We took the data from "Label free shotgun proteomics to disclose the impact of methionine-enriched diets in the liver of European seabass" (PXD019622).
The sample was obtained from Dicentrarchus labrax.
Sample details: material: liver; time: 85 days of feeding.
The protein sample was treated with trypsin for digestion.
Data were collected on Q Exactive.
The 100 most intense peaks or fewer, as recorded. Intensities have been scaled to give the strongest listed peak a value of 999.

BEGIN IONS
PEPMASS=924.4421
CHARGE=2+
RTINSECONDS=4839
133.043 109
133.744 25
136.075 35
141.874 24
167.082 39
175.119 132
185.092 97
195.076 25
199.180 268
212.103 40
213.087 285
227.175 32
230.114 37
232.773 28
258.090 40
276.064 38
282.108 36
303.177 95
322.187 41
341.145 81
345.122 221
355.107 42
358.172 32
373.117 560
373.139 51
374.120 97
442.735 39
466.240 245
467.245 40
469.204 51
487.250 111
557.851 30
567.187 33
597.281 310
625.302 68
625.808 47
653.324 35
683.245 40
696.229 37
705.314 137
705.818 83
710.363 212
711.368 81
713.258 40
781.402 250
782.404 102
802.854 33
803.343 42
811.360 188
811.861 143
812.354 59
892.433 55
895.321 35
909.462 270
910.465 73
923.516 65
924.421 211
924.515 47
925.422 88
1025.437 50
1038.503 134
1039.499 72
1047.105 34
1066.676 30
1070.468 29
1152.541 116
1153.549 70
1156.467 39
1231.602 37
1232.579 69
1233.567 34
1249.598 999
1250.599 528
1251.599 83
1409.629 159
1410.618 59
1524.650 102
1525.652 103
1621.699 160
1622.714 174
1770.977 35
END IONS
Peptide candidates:
1. LIPDC[+57.0215]PNEQALMYQR (prob. 99%)
Elemental formula: C79H126N22O25S2
Monoisotopic mass: 1846.8706 Da
Matched intensity: 80%
Taxon: Dicentrarchus labrax
Peak annotations:
| m/z | ion |
|---|---|
| 133.04 | imm(C(cam)) |
| 136.08 | imm(Y) |
| 175.12 | y1+ |
| 185.09 | int PD-CO |
| 199.18 | a2+ |
| 212.10 | int PN |
| 213.09 | int PD |
| 227.18 | b2+ |
| 258.09 | int C[+57.0215]P |
| 276.06 | int DC[+57.0215] |
| 303.18 | y2+ |
| 341.15 | int PNE |
| 373.12 | int PDC[+57.0215] |
| 374.12 | int PDC[+57.0215] isotope |
| 466.24 | y3+ |
| 467.25 | y3+ isotope |
| 469.20 | int PNEQ |
| 597.28 | y4+ |
| 625.30 | y10++ |
| 625.81 | y10++ isotope |
| 653.32 | int PNEQAL |
| 705.31 | y11++ |
| 705.82 | y11++ isotope |
| 710.36 | y5+ |
| 711.37 | y5+ isotope |
| 713.26 | int PDC[+57.0215]PNE |
| 781.40 | y6+ |
| 782.40 | y6+ isotope |
| 811.36 | y13++ |
| 811.86 | y13++ isotope |
| 892.43 | y7-NH3+ |
| 909.46 | y7+ |
| 910.47 | y7+ isotope |
| 1038.50 | y8+ |
| 1039.50 | y8+ isotope |
| 1152.54 | y9+ |
| 1153.55 | y9+ isotope |
| 1232.58 | y10-NH3+ |
| 1249.60 | y10+ |
| 1250.60 | y10+ isotope |
| 1251.60 | y10+ 2nd isotope |
| 1409.63 | y11+ |
| 1524.65 | y12+ |
| 1525.65 | y12+ isotope |
| 1621.70 | y13+ |
| 1622.71 | y13+ isotope |